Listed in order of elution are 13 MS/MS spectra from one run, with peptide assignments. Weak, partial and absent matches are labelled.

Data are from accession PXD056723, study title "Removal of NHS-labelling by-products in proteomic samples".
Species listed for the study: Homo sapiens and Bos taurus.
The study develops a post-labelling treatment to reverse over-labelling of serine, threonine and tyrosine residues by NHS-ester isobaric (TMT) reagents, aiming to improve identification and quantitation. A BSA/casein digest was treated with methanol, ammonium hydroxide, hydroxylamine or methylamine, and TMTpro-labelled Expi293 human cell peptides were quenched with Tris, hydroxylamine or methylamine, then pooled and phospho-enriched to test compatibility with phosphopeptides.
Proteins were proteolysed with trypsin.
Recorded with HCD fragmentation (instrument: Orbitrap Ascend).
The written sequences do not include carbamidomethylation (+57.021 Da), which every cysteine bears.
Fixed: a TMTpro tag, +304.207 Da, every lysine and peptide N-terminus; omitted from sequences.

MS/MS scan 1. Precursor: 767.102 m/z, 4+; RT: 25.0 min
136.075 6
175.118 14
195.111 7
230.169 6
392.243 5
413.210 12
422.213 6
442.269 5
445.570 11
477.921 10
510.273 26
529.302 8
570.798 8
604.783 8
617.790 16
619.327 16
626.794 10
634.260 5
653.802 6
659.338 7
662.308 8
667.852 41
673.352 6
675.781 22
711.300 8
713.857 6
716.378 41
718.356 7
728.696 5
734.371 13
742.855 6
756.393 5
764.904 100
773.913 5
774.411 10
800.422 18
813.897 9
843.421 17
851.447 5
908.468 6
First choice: SHSGTS(+79.97)PDNTAPPPPPPRPQPSHS(+79.97)R, 50%; else SHSGTS(+79.97)PDNTAPPPPPPRPQPS(+79.97)HSR, 45%
The peaks do not settle the modification site.
Peak identities, assuming the first:
y1: 175.118
int. PP: 195.111
b1: 392.243
b6-H3PO4(2+): 422.213
b2: 529.302
y10-H3PO4(2+): 570.798
y11-H3PO4(2+): 619.327
b9(2+): 634.260
y12-H3PO4(2+): 667.852
b4: 673.352
b10-H2O(2+): 675.781
b11-H2O(2+): 711.300
y13-H3PO4(2+): 716.378
b5-H2O: 756.393
y14-H3PO4(2+): 764.904
b5: 774.411
y15-H3PO4(2+): 800.422
y14(2+): 813.897
b6-H3PO4: 843.421

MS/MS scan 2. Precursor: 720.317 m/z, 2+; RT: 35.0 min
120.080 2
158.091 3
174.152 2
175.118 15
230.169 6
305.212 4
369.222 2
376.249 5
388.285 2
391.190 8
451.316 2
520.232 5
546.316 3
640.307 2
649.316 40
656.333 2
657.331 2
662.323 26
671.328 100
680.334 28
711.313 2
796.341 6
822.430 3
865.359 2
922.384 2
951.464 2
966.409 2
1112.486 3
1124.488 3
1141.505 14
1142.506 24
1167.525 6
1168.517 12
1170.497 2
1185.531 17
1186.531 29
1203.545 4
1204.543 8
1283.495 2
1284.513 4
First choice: ATS(+79.97)FEESER, 90%; else AT(+79.97)SFEESER, 10%
The peaks do not settle the modification site.
Monoisotopic mass: 1438.6302 Da | Bond coverage: 5 of 8
Peak identities, assuming the first:
immonium F: 120.080
y1-NH3: 158.091
y1: 175.118
cleaved tag: 305.212
b1: 376.249
y3: 391.190
y4: 520.232
b3-H3PO4: 546.316
prec-H3PO4(2+): 671.328
prec-H2O(2+): 711.313
y6: 796.341
b5-H3PO4: 822.430
y7-H3PO4: 865.359
b6-H3PO4: 951.464
y8-H3PO4: 966.409

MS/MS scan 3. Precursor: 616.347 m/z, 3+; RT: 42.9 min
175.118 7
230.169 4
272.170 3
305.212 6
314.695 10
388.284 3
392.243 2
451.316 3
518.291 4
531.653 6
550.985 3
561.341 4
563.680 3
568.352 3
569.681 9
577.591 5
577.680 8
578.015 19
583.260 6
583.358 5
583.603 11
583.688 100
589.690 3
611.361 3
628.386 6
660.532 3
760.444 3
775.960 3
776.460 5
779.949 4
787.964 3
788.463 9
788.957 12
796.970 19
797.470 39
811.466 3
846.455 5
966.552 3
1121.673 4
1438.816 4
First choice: SKS(+79.97)LDSRLPR, 85%; else S(+79.97)KSLDSRLPR, 5%
The peaks do not settle the modification site.
Monoisotopic mass: 1846.0323 Da | Bond coverage: 4 of 9
Peak identities, assuming the first:
y1: 175.118
y2: 272.170
cleaved tag: 305.212
y5(2+): 314.695
b1: 392.243
b5-H3PO4(2+): 561.341
prec-H3PO4(3+): 583.688
y5-NH3: 611.361
y5: 628.386
b5-H3PO4: 1121.673

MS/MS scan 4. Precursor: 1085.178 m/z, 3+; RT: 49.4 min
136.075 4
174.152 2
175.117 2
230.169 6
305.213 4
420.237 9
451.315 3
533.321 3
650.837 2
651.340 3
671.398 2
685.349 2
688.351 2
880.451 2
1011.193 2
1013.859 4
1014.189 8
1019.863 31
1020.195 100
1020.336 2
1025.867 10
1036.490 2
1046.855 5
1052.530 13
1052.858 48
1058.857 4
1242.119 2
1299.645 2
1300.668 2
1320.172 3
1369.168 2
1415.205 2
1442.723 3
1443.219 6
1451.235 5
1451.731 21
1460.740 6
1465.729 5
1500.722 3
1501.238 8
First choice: DLPAQRGEES(+79.97)S(+79.97)EEEEKGYK, 85%
Monoisotopic mass: 3252.5410 Da | Bond coverage: 5 of 18
Peak identities:
immonium Y: 136.075
cleaved tag: 305.213
b1: 420.237
y1: 451.315
b2: 533.321
b9(2+): 650.837
y3: 671.398
b10-H3PO4(2+): 685.349
b9: 1300.668

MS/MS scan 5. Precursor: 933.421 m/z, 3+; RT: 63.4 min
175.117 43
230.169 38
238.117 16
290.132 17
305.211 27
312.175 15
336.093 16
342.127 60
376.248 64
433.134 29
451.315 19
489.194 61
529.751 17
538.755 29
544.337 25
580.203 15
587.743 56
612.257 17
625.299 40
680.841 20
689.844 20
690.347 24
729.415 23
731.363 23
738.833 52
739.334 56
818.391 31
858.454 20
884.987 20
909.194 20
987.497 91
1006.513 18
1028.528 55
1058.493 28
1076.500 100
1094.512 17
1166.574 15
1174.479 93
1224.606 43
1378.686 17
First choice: APAGQEEPGT(+79.97)PPSS(+79.97)PLSAEQLDR, 75%; else APAGQEEPGT(+79.97)PPS(+79.97)SPLSAEQLDR, 15%
The peaks do not settle the modification site.
Peak identities, assuming the first:
y1: 175.117
cleaved tag: 305.211
int. PGT(+79.97): 336.093
b1: 376.248
b3: 544.337
int. PAGQEE: 612.257
y13-H3PO4(2+): 689.844
y13-H3PO4(2+)+i: 690.347
b5: 729.415
y6: 731.363
y13(2+): 738.833
y13(2+)+i: 739.334
y7: 818.391
b6: 858.454
b7: 987.497
y9: 1028.528
b10-H3PO4: 1224.606
y13-H3PO4: 1378.686

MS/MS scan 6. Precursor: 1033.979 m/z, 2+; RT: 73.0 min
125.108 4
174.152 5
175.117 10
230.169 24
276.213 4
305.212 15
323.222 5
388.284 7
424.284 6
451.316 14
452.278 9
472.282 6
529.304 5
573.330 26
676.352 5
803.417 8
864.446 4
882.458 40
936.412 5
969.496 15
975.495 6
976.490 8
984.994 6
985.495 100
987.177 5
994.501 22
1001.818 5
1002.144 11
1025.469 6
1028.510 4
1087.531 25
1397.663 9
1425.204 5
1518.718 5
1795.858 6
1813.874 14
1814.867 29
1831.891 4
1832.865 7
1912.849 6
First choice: FSTYS(+79.97)QSPPDTPSLR, 70%; else FSTYSQS(+79.97)PPDTPSLR, 25%
The peaks do not settle the modification site.
Peak identities, assuming the first:
y1: 175.117
cleaved tag: 305.212
a1: 424.284
b1: 452.278
y4: 472.282
y5: 573.330
b4: 803.417
y8-H2O: 864.446
y8: 882.458
y9: 969.496
prec-H3PO4(2+): 984.994
prec-NH3(2+): 1025.469
b7-H3PO4: 1087.531

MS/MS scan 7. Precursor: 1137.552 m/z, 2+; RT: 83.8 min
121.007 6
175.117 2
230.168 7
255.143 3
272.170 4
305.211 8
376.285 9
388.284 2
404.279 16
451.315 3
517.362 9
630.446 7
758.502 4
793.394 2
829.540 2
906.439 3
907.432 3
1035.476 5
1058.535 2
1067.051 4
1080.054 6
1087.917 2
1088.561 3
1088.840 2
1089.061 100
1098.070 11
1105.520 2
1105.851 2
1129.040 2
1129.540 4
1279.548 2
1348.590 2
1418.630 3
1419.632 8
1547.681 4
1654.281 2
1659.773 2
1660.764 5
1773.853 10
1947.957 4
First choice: VLLQAS(+79.97)QDENFGNTTPR, 99%
Monoisotopic mass: 2273.1014 Da | Bond coverage: 9 of 16
Peak identities:
y1: 175.117
y2-NH3: 255.143
y2: 272.170
cleaved tag: 305.211
a1: 376.285
b1: 404.279
b2: 517.362
b3: 630.446
b4: 758.502
b5: 829.540
y8: 906.439
y9: 1035.476
prec-H3PO4(2+): 1088.561
prec-NH3(2+): 1129.040
prec-NH3(2+)+i: 1129.540
y15-H3PO4: 1659.773

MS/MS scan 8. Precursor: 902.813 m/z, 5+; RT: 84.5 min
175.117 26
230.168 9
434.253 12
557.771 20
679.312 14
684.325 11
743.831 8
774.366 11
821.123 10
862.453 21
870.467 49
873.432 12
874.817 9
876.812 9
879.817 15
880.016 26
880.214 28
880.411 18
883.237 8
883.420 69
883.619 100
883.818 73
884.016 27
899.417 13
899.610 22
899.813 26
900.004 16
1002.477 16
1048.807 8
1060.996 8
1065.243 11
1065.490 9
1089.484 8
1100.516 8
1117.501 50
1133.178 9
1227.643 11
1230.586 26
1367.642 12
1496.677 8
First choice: ELNSNHDGADETS(+79.97)EKEQQEAIEHIDEVQNEIDR, 65%; else ELNSNHDGADET(+79.97)SEKEQQEAIEHIDEVQNEIDR, 25%
The peaks do not settle the modification site.
Peak identities, assuming the first:
y1: 175.117
b1: 434.253
b7(2+): 557.771
b10(2+): 679.312
y11(2+): 684.325
b11(2+): 743.831
y6: 774.366
b5: 862.453
y7: 873.432
y8: 1002.477
y18-NH3(2+): 1089.484
y9: 1117.501
y10: 1230.586
y11: 1367.642
y12: 1496.677

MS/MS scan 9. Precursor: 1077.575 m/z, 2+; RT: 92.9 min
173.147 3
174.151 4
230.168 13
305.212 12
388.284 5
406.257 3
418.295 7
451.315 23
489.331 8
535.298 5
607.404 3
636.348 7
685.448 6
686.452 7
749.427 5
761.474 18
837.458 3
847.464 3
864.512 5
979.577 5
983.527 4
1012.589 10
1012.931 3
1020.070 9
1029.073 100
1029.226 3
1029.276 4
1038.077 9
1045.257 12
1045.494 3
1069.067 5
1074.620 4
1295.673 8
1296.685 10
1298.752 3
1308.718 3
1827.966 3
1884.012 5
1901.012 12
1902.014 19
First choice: TETISFGSVS(+79.97)PGGVK, 75%; else TETISFGS(+79.97)VSPGGVK, 15%
The peaks do not settle the modification site.
Peak identities, assuming the first:
cleaved tag: 305.212
b1: 406.257
y1: 451.315
b2: 535.298
y3: 607.404
b3: 636.348
b4: 749.427
y5: 761.474
b6: 983.527
b10-H3PO4: 1295.673
b10-H3PO4+i: 1296.685

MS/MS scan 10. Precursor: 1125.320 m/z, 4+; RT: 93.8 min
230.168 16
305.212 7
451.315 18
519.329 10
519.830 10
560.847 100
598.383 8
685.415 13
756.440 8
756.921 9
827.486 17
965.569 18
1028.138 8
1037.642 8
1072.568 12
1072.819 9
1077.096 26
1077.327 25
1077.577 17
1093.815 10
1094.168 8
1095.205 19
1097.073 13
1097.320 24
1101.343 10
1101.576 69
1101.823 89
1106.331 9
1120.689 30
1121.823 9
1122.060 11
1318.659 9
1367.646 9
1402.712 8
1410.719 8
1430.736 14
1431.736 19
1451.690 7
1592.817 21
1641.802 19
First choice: AKTQT(+79.97)PPVS(+79.97)PAPQPTEERLPSSPVYEDAASFK, 55%; else AKTQT(+79.97)PPVSPAPQPTEERLPSS(+79.97)PVYEDAASFK, 25%
The peaks do not settle the modification site.
Peak identities, assuming the first:
cleaved tag: 305.212
y1: 451.315
b4(2+): 519.329
b4(2+)+i: 519.830
b5-H3PO4(2+): 560.847
y2: 598.383
y3: 685.415
y5: 827.486
b4: 1037.642
b5-H3PO4: 1120.689
y23(2+): 1410.719
y10: 1430.736
y10+i: 1431.736

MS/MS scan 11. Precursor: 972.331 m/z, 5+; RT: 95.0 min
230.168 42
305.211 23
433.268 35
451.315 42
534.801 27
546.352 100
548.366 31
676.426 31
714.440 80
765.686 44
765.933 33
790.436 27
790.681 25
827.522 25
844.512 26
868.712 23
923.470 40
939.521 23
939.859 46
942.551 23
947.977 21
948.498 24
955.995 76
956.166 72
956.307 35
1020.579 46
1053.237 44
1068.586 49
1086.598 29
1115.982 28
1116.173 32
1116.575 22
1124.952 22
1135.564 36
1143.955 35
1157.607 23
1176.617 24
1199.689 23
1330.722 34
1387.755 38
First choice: QLPALDGSLMGPESPPAQEEEAPVS(+79.97)PHKKPAPQK, 55%; else QLPALDGSLMGPES(+79.97)PPAQEEEAPVSPHKKPAPQK, 35%
The peaks do not settle the modification site.
Peak identities, assuming the first:
cleaved tag: 305.211
b1: 433.268
y1: 451.315
b2: 546.352
y3: 676.426
b4: 714.440
b5: 827.522
y5: 844.512
b6: 942.551
y20(3+): 1053.237
b8-H2O: 1068.586
b8: 1086.598
y23(3+): 1157.607
y24(3+): 1176.617
b9: 1199.689
b10: 1330.722
b11: 1387.755

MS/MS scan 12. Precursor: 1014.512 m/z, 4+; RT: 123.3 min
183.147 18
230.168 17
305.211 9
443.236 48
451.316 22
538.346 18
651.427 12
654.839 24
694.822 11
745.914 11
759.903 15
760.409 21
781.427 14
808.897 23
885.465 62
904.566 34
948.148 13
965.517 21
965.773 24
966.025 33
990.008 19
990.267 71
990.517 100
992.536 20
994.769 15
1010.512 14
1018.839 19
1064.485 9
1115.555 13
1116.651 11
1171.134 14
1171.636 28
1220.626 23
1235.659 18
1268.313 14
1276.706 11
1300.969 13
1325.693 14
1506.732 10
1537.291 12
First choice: REPES(+79.97)PPASAPIPLFGADTIGQRS(+79.97)PDGPVLSK, 80%; else REPES(+79.97)PPASAPIPLFGADT(+79.97)IGQRSPDGPVLSK, 5%
The peaks do not settle the modification site.
Peak identities, assuming the first:
cleaved tag: 305.211
b5-H3PO4(2+): 443.236
y1: 451.316
y2: 538.346
y3: 651.427
b10-H3PO4(2+): 654.839
b10-H2O(2+): 694.822
b12-H3PO4(2+): 759.903
b12-H3PO4(2+)+i: 760.409
b12(2+): 808.897
b5-H3PO4: 885.465
y6: 904.566
prec-H3PO4(4+): 990.008
prec-H3PO4(4+)+i: 990.267
prec-H3PO4(4+)+2i: 990.517
y17-H3PO4(2+): 992.536
y8: 1116.651
y20-H3PO4(2+): 1171.134
y20-H3PO4(2+)+i: 1171.636

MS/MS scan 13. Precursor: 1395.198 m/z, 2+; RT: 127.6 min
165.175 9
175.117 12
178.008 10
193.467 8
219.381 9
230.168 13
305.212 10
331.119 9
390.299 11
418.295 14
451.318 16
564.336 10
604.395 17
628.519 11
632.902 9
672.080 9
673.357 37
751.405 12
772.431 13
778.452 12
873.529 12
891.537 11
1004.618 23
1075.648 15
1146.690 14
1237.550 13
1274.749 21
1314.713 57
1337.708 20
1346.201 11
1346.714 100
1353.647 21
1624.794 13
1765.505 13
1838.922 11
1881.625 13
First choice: LSVSSLLAAGAPM(+15.99)SSSAS(+79.97)VPNLSSR, 30%; else LSVSSLLAAGAPM(+15.99)SSS(+79.97)ASVPNLSSR, 20%; else LSVSSLLAAGAPM(+15.99)S(+79.97)SSASVPNLSSR, 20%; else LSVSSLLAAGAPM(+15.99)SS(+79.97)SASVPNLSSR, 20%
The peaks do not settle the modification site.
Peak identities, assuming the first:
y1: 175.117
cleaved tag: 305.212
a1: 390.299
b1: 418.295
b3: 604.395
y6: 673.357
y7: 772.431
b5: 778.452
b6-H2O: 873.529
b6: 891.537
b7: 1004.618
b8: 1075.648
b9: 1146.690
b11: 1274.749
prec-H3PO4(2+): 1346.201